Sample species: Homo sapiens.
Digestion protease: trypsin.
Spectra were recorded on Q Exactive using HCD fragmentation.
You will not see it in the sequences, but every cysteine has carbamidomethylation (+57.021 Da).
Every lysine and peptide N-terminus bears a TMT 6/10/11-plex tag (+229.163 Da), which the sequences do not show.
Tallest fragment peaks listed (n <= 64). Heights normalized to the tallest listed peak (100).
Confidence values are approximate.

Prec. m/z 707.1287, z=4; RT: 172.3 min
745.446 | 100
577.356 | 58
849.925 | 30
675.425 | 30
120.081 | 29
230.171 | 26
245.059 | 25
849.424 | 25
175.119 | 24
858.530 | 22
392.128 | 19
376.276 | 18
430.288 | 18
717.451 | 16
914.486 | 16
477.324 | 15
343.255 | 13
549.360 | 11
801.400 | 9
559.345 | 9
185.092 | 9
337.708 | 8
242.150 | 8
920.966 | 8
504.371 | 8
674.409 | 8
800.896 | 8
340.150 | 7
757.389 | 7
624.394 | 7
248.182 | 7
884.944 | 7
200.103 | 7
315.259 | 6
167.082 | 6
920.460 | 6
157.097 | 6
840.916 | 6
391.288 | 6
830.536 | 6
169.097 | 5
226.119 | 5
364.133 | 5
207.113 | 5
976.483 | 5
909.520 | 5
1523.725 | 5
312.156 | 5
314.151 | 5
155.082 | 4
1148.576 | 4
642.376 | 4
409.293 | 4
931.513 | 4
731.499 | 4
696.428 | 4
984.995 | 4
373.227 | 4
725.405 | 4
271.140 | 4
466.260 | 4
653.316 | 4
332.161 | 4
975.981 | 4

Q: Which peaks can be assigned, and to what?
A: y1 175.119, y7 931.513, y7^2 466.260, y12^2 757.389, y13^2 800.896, y14^2 849.424, y15^2 884.944, y16^2 920.460, b1 343.255, b2 430.288, b3 577.356, b4 674.409, b5 745.446, b6 858.530, y7-NH3 914.486, y14-NH3^2 840.916, y17-NH3^2 975.981, b3-H2O 559.345, a1 315.259, a3 549.360, a5 717.451, a6 830.536, int(PS-CO) 157.097, int(PS-H2O) 167.082, int(PA) 169.097, int(PS) 185.092, int(QA) 200.103, int(PQ) 226.119, int(IQ) 242.150, int(QAA) 271.140, int(SFP-H2O) 314.151, int(SFP) 332.161, int(PQIFR) 642.376, imm F 120.081, intact tag 230.171, y13^2 isotope 801.400, y14^2 isotope 849.925, y16^2 isotope 920.966, y17-NH3^2 isotope 976.483

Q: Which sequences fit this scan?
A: {"ISFPAIQAAPSFSNSFPQIFRDR": 0.99}

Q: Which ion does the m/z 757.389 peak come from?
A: The identity of the m/z 757.389 peak is y12^2: the last 12 residues (FSNSFPQIFRDR), charge 2+.